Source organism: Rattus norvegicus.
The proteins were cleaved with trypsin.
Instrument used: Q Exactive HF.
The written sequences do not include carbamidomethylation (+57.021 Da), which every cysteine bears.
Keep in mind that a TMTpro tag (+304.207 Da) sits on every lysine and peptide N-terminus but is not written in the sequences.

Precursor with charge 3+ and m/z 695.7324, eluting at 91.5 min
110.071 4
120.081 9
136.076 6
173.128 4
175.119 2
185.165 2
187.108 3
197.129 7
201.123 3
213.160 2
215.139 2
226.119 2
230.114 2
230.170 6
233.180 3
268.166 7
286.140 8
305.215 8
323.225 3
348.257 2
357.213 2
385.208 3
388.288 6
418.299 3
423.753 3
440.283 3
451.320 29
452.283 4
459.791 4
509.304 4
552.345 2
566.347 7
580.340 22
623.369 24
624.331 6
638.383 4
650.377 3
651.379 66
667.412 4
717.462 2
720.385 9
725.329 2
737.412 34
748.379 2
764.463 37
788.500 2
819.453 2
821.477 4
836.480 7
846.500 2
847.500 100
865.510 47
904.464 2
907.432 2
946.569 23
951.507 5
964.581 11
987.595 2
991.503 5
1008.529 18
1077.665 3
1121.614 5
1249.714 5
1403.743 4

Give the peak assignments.
b6-H2O (847.500), b4 (651.379), b6 (865.510), b5 (764.463), y4 (737.412), y1 (451.320), y3 (623.369), b7-H2O (946.569), b3 (580.340), y7 (1008.529), b7 (964.581), F immonium (120.081), y4-NH3 (720.385), tag ion (305.215), int(LGD) (286.140), y2 (566.347), int(LT-H2O) (197.129), y5 (836.480), y7-NH3 (991.503), y8 (1121.614), b10 (1249.714), y6 (951.507), b1 (452.283), int(TV-CO) (173.128), b2 (509.304), b8 (1077.665), int(TV) (201.123), int(VLGD) (385.208), int(VL-CO) (185.165), y5-NH3 (819.453), a3 (552.345), int(AALT) (357.213), int(VL) (213.160), int(LT) (215.139)

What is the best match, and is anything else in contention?
  FGAALTVLGDVNGDK (secure, 99%)

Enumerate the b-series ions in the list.
b1, b2, b3, b4, b5, b6, b7, b8 and b10.

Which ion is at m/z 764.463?
The peak at m/z 764.463 is assigned to b5, which represents the first 5 residues (FGAAL), charge 1+.

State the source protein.
Integrin subunit alpha D (Itgam, A0A0G2K4L8), residues 521 to 535; the same sequence is also encoded elsewhere (other genes: 1).

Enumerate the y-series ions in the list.
y1, y2, y3, y4, y5, y6, y7 and y8.